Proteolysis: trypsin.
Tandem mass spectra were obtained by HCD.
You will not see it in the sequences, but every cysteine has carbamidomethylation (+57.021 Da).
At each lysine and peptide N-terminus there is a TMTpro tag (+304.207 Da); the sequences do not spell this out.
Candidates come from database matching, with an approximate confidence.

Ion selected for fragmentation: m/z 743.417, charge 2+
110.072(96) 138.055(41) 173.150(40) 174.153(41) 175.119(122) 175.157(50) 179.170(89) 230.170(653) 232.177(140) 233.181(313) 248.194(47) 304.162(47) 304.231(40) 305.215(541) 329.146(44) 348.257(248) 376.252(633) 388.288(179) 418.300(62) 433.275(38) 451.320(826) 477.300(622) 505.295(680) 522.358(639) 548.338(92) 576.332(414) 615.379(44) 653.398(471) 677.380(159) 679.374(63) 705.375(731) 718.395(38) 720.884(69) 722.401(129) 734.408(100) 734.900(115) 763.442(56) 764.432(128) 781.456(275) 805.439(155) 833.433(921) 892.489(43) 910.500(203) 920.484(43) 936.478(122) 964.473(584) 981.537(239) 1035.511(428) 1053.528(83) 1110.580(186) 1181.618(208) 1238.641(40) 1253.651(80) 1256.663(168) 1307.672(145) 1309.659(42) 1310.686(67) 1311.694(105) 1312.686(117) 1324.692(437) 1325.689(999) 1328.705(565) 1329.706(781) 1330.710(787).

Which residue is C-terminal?
Lysine, symbol K.

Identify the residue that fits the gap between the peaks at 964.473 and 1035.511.
The residue mass of alanine (A) is 71.037, which matches the gap of 71.038.

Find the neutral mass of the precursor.
Neutral mass: 1484.819 Da; formula: (m/z − 1.00728) × 2.

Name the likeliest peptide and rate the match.
AEAEQMAK
Probability correct: 0.99
Other contenders: none close

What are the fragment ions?
451.320 y1 +K
522.358 y2 +A
653.398 y3 +M
781.456 y4 +Q
910.500 y5 +E
981.537 y6 +A
1110.580 y7 +E
376.252 b1 +A
505.295 b2 +E
576.332 b3 +A
705.375 b4 +E
833.433 b5 +Q
964.473 b6 +M
1035.511 b7 +A
763.442 y4-H2O
764.432 y4-NH3
892.489 y5-H2O
348.257 a1
477.300 a2
548.338 a3
677.380 a4
805.439 a5
936.478 a6
734.408 precursor-H2O++
734.900 precursor-NH3++
329.146 int AEQ
305.215 intact tag

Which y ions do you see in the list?
y1, y2, y3, y4, y5, y6 and y7.